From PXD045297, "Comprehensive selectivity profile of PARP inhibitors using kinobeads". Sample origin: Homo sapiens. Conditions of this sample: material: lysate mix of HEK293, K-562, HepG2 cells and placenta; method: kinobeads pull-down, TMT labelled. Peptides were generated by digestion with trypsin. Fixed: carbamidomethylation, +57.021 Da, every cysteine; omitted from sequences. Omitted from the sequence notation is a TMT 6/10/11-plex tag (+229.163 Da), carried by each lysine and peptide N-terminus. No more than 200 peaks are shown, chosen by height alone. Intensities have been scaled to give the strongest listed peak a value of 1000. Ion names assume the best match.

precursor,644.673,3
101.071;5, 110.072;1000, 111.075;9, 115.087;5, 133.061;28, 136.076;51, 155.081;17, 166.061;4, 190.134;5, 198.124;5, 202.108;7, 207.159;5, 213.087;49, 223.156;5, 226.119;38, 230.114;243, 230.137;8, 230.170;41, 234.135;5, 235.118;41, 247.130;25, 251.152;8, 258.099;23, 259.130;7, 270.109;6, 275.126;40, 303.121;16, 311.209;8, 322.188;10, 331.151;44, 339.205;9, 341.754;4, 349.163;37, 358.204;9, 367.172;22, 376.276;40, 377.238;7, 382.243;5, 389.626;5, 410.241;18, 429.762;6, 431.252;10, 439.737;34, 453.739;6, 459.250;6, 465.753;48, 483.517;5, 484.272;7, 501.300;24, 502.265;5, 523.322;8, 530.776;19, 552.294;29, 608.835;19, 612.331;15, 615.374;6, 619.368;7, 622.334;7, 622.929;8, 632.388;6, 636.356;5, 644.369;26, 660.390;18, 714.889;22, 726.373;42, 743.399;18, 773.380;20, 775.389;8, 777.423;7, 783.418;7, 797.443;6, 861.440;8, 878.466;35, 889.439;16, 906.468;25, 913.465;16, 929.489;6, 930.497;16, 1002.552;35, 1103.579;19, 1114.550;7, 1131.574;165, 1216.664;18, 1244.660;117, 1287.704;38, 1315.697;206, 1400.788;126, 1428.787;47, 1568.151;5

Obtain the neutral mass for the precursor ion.
In daltons, 1930.997, from (m/z − 1.00728) × 3.

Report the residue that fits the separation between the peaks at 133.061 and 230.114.
Subtraction gives 97.053, which matches the residue mass of proline (P) (97.053).

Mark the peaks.
ion	m/z
y1 +N	133.061
y2 +P	230.114
y3 +H	367.172
y9	929.489
b2 +RD	501.300
b2^2	251.152
b4 +QN	743.399
b5 +Y	906.468
b5^2	453.739
b6^2 +P	502.265
b7^2 +G	530.776
b8 +A	1131.574
b9 +I	1244.660
b10 +A	1315.697
b11 +I	1428.787
b11^2	714.889
b12^2 +H	783.418
y2-NH3	213.087
y3-H2O	349.163
b2-NH3	484.272
b3-NH3	612.331
b4-NH3	726.373
b5-NH3	889.439
b8-NH3	1114.550
a5	878.466
a8	1103.579
a9	1216.664
a10	1287.704
a11	1400.788
internal-PG	155.081
internal-PGA	226.119
internal-HP	235.118
internal-HH-CO	247.130
internal-HH	275.126
internal-AIH	322.188
internal-PGAI	339.205
internal-PGAIA	410.241
internal-AIHH	459.250
internal-PGAIAI	523.322
imm(Q)	101.071
imm(H)	110.072
imm(Y)	136.076
cleaved tag	230.170
imm(H) iso1	111.075

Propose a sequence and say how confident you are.
1) RDQNYPGAIAIHHPN	0.99

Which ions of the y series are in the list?
y1, y2, y3 and y9.

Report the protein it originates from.
Protease 1 (P15636, Achromobacter lyticus), residues 342 to 356.

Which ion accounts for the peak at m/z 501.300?
At m/z 501.300: b2, corresponding to the first 2 residues (RD), charge 1+.

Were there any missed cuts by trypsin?
Yes; the enzyme missed 1, after R1.